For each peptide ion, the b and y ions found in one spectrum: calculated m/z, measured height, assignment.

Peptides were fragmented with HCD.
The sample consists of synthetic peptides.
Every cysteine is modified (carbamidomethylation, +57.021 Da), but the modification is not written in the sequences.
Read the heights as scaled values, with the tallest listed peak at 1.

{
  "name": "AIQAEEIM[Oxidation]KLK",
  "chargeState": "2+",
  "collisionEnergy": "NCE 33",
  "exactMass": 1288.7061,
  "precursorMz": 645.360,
  "mass_to_charge": [977.534, 313.187, 185.128, 906.496, 1105.592, 777.454, 535.327, 553.300, 648.411, 147.113, 388.292, 260.197, 384.224, 389.231, 609.842, 489.270, 642.309, 755.393, 1143.608, 453.752, 902.429],
  "rel_int": [1.00, 0.70, 0.62, 0.56, 0.46, 0.34, 0.33, 0.31, 0.30, 0.28, 0.27, 0.21, 0.17, 0.16, 0.14, 0.08, 0.08, 0.04, 0.03, 0.02, 0.02],
  "ion": ["y8", "b3", "b2", "y7", "y9", "y6", "y4", "y9++", "y5", "y1", "y3", "y2", "b4", "y6++", "y10++", "y8++", "b6", "b7", "b10", "y7++", "b8"]
}

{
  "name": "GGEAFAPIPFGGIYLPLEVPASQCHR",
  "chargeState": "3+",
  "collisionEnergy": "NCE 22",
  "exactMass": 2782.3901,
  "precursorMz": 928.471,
  "mass_to_charge": [1126.088, 533.235, 1021.020, 1161.607, 855.389, 462.198, 743.372, 315.130, 647.322, 428.198, 1235.141, 175.119, 1214.620, 1270.660, 1293.637, 954.457, 244.093],
  "rel_int": [1.00, 0.45, 0.38, 0.18, 0.14, 0.14, 0.13, 0.09, 0.07, 0.07, 0.07, 0.07, 0.06, 0.06, 0.06, 0.06, 0.04],
  "ion": ["y20++", "b6", "y18++", "y21++", "y7", "b5", "b8", "b4", "y11++", "y7++", "y22++", "y1", "b13", "y23++", "y11", "y8", "b3"]
}

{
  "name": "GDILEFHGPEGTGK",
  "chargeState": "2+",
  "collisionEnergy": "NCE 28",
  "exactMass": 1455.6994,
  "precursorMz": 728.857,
  "mass_to_charge": [645.320, 642.833, 929.448, 782.379, 286.140, 1058.490, 586.291, 812.394, 147.113, 362.203, 528.266, 204.134, 399.224, 1171.574, 588.299, 529.749, 869.415, 675.335, 1095.510, 700.346, 465.227, 1152.532, 1253.580, 305.182],
  "rel_int": [1.00, 0.83, 0.73, 0.72, 0.64, 0.56, 0.47, 0.40, 0.29, 0.26, 0.24, 0.23, 0.22, 0.21, 0.19, 0.19, 0.17, 0.14, 0.12, 0.12, 0.11, 0.10, 0.10, 0.08],
  "ion": ["y7", "y12++", "y9", "y8", "b3", "y10", "y11++", "b7", "y1", "y4", "b5", "y2", "b4", "y11", "y6", "y10++", "b8", "b6", "b10", "y13++", "y9++", "b11", "b12", "y3"]
}

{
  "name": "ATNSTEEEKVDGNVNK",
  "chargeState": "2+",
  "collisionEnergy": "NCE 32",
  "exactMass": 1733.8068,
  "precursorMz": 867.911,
  "mass_to_charge": [261.156, 531.289, 1260.607, 646.315, 1131.564, 745.384, 873.479, 724.847, 781.868, 1002.521, 1361.654, 1089.506, 147.113, 832.392, 1204.533, 173.092, 360.224, 374.167, 1448.686, 287.135, 681.331, 1474.666, 1375.597, 1562.729, 474.267, 733.300, 475.215, 737.836, 990.437],
  "rel_int": [1.00, 0.83, 0.55, 0.54, 0.54, 0.53, 0.48, 0.47, 0.47, 0.43, 0.38, 0.32, 0.29, 0.26, 0.25, 0.23, 0.21, 0.20, 0.20, 0.20, 0.17, 0.14, 0.12, 0.11, 0.10, 0.08, 0.08, 0.07, 0.07],
  "ion": ["y2", "y5", "y11", "y6", "y10", "y7", "y8", "y13++", "y14++", "y9", "y12", "b10", "y1", "y15++", "b11", "b2", "y3", "b4", "y13", "b3", "y12++", "b14", "b13", "y14", "y4", "b7", "b5", "b14++", "b9"]
}

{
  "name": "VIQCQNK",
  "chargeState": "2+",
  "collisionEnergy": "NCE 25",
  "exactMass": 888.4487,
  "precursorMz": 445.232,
  "mass_to_charge": [677.304, 213.160, 549.245, 147.113, 790.388, 339.155, 395.697],
  "rel_int": [1.00, 0.26, 0.23, 0.23, 0.17, 0.14, 0.11],
  "ion": ["y5", "b2", "y4", "y1", "y6", "y5++", "y6++"]
}

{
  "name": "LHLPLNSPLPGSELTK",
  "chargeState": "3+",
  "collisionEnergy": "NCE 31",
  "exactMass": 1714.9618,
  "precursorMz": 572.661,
  "mass_to_charge": [731.393, 366.200, 775.446, 364.234, 388.227, 941.530, 688.414, 251.150, 436.753, 634.341, 985.583, 574.371, 844.477, 147.113, 577.319, 344.711, 471.269, 248.160, 461.287, 872.499, 490.287, 361.245, 493.295],
  "rel_int": [1.00, 0.47, 0.22, 0.15, 0.11, 0.10, 0.10, 0.09, 0.09, 0.08, 0.06, 0.06, 0.05, 0.05, 0.03, 0.02, 0.02, 0.02, 0.02, 0.01, 0.01, 0.01, 0.01],
  "ion": ["y7", "y7++", "b7", "b3", "b7++", "y9", "b6", "b2", "b8++", "y6", "b9", "b5", "y8", "y1", "y5", "b6++", "y9++", "y2", "b4", "b8", "y4", "y3", "b9++"]
}

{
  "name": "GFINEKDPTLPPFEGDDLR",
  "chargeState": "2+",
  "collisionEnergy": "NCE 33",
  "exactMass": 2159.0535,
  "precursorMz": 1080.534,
  "mass_to_charge": [1045.495, 288.203, 1356.679, 804.389, 575.278, 403.230, 175.119, 948.442, 205.097, 318.181, 1471.706, 561.267, 1115.573, 432.224],
  "rel_int": [1.00, 0.74, 0.70, 0.32, 0.20, 0.18, 0.14, 0.14, 0.12, 0.10, 0.09, 0.09, 0.07, 0.05],
  "ion": ["y9", "y2", "y12", "b7", "y5", "y3", "y1", "y8", "b2", "b3", "y13", "b5", "b10", "b4"]
}

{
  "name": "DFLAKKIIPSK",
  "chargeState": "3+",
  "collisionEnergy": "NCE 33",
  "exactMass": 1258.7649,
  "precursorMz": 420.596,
  "mass_to_charge": [331.198, 499.342, 147.113, 263.103, 442.800, 234.145, 444.282, 407.281, 685.461, 376.187, 557.366, 343.234, 166.102, 813.556, 572.876, 703.414, 816.498, 447.224, 884.593, 408.753, 222.644, 929.582, 465.295, 575.319, 279.186],
  "rel_int": [1.00, 0.47, 0.35, 0.30, 0.30, 0.28, 0.18, 0.15, 0.14, 0.08, 0.08, 0.07, 0.05, 0.04, 0.04, 0.04, 0.03, 0.03, 0.03, 0.02, 0.02, 0.01, 0.01, 0.01, 0.01],
  "ion": ["y3", "y9++", "y1", "b2", "y8++", "y2", "y4", "y7++", "y6", "b3", "y5", "y6++", "y3++", "y7", "y10++", "b6", "b7", "b4", "y8", "b7++", "y4++", "b8", "b8++", "b5", "y5++"]
}